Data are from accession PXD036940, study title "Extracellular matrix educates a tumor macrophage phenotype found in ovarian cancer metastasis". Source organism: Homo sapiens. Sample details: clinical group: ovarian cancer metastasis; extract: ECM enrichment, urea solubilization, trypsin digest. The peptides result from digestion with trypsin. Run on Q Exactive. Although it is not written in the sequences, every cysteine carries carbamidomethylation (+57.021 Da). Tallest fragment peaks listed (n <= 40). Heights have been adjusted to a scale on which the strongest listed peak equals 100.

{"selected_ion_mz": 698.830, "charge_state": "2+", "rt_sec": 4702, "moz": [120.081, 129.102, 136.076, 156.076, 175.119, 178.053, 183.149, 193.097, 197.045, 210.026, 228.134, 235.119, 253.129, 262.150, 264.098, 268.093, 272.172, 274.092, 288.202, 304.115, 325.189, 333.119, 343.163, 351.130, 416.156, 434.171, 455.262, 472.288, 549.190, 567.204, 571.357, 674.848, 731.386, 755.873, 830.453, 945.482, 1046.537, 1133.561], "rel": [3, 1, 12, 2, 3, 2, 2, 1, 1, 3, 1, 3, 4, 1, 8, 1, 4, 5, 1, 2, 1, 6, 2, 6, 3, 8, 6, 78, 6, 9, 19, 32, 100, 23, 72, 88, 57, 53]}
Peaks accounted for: 136.076 [imm. Y] | 175.119 [y1] | 262.150 [y2] | 264.098 [b2] | 304.115 [internal-STD] | 333.119 [b3-H2O] | 351.130 [b3] | 434.171 [b4-H2O] | 455.262 [y4-NH3] | 472.288 [y4] | 549.190 [b5-H2O] | 567.204 [b5] | 571.357 [y5] | 731.386 [y6] | 830.453 [y7] | 945.482 [y8] | 1046.537 [y9] | 1133.561 [y10]
ID: (carb)-GYSTDVCVPISR (good)
Modified residues: carbamylation on the N-terminus; Backbone bonds with an ion: 9 of 11; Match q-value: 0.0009; Stretches of unproven order: G1-Y2, P9-I10